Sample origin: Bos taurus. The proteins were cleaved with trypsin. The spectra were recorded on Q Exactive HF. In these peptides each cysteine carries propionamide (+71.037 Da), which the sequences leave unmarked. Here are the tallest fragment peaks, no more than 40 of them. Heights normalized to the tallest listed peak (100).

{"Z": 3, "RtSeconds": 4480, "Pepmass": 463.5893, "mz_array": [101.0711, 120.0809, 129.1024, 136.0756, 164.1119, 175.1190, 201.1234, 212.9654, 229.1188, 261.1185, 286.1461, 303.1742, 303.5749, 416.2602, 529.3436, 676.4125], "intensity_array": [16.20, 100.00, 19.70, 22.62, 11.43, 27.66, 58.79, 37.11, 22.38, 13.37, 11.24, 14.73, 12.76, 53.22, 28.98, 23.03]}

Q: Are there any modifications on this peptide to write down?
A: The answer is no.

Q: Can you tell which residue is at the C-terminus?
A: That is arginine (R).

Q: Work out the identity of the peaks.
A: 175.1190 -> y1 +R, 303.1742 -> y2 +Q, 416.2602 -> y3 +L, 529.3436 -> y4 +L, 676.4125 -> y5 +F, 229.1188 -> b2 +DI, 286.1461 -> y2-17, 201.1234 -> a2, 101.0711 -> Q immonium, 120.0809 -> F immonium

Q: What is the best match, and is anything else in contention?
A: DIINEQFLLQR 99%

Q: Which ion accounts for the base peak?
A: You are looking at F immonium at m/z 120.0809, which corresponds to the immonium ion of phenylalanine.

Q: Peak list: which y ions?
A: y1, y2, y3, y4 and y5.